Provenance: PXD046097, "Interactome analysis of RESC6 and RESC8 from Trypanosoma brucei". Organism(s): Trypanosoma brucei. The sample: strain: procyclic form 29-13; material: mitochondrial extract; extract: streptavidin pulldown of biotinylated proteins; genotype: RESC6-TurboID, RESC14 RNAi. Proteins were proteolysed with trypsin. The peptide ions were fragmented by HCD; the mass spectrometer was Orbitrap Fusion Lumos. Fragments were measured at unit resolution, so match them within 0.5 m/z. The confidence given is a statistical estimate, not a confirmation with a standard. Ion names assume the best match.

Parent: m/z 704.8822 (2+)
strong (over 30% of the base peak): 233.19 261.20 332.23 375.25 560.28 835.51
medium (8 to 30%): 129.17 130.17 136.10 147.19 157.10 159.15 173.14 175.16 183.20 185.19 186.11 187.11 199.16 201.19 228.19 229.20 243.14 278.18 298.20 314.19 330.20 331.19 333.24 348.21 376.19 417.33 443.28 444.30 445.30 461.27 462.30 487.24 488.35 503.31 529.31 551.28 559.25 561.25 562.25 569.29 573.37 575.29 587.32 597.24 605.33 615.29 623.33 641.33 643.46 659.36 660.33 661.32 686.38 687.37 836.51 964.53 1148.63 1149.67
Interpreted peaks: {"y1": 147.19, "y2": 278.18, "y3": 375.25, "y4": 488.35, "y5": 575.29, "y7": 835.51, "y8": 964.53, "y10": 1148.63, "b2": 261.20, "b3": 332.23, "b4": 445.30, "y1-H2O": 129.17, "y1-NH3": 130.17, "b2-H2O": 243.14, "b3-H2O": 314.19, "a2": 233.19, "a4": 417.33, "a6": 643.46, "imm Y": 136.10, "y3 iso1": 376.19, "y7 iso1": 836.51, "y10 iso1": 1149.67}
Hits:
1. FIALEPYSIPMK: confident, 99%
PTMs: none | Theoretical neutral mass: 1407.7472 Da | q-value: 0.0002 | Species: Trypanosoma brucei | Stretches of unproven order: F1-I2, P6-Y7